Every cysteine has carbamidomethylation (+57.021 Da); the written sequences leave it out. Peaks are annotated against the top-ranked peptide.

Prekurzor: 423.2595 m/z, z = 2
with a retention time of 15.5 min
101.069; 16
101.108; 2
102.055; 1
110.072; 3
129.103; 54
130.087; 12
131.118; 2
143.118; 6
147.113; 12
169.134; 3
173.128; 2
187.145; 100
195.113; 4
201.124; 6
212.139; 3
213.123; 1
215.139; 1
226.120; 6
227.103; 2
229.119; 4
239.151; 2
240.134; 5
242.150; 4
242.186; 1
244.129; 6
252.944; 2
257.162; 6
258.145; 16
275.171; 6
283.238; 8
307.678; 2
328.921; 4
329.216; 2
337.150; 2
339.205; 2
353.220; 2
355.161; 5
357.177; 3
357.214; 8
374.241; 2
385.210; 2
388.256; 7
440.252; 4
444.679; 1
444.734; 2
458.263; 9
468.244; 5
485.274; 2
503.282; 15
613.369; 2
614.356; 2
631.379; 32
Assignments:
ion	m/z
y1+ +K	147.113
y2+ +Q	275.171
y3+ +I	388.256
y4+ +D	503.282
y5+ +K	631.379
b2+ +TI	215.139
b4+ +KD	458.263
y1-H2O+	129.103
y1-NH3+	130.087
y2-H2O+	257.162
y2-NH3+	258.145
y4-H2O+	485.274
y5-H2O+	613.369
y5-NH3+	614.356
y5-NH3++	307.678
b4-H2O+	440.252
a2+	187.145
int DI-CO	201.124
int DI	229.119
int IQ	242.150
int IK	242.186
int KD	244.129
int DIQ	357.177
int IKD	357.214
immonium K	101.108
Leading candidate: TIKDIQK - almost certain
PTMs: none | Theoretical neutral mass: 844.5018 Da | Intensity explained: 77%

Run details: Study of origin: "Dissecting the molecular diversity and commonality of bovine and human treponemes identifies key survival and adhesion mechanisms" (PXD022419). Sample details: material: cell pellet. Protease used: trypsin. The mass spectrometer used for acquisition was Q Exactive.